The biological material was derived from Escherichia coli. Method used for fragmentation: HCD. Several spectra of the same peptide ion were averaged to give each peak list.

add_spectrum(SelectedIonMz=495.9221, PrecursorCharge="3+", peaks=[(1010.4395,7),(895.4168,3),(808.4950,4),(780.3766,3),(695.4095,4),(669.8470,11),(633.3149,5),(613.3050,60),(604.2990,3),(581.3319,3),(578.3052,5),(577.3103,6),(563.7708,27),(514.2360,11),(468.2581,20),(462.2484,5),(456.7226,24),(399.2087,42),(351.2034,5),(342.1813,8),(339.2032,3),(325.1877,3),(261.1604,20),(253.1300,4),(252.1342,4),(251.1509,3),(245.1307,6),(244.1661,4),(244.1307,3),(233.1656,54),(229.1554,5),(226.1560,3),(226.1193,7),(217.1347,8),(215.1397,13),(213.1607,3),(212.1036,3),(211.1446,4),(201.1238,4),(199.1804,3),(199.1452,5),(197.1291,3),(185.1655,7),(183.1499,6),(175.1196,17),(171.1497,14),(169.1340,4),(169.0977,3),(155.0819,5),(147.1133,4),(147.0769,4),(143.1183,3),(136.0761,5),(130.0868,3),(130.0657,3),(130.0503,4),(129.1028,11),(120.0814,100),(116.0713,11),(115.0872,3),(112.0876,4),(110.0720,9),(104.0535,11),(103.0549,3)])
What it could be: {"FLVVDDFSTMRR": 0.99}
Modifications: none | Elemental formula: C66H104N18O19S | Calculated mass: 1484.7446 Da | Matched intensity: 66% | Backbone bonds with an ion: 7 of 11 | Protein's organism: Escherichia coli
Labelled peaks:
104.0535  imm M
112.0876  imm R-NH3
120.0814  imm F
171.1497  VV-CO internal
175.1196  y1
185.1655  LV-CO internal
199.1452  VV internal
213.1607  LV internal
233.1656  a2
261.1604  b2
399.2087  y6 2+
456.7226  y7 2+
514.2360  y8 2+
563.7708  y9 2+
604.2990  y10-H2O 2+
613.3050  y10 2+
633.3149  y5-NH3
669.8470  y11 2+
780.3766  y6-NH3
895.4168  y7-NH3
1010.4395  y8-NH3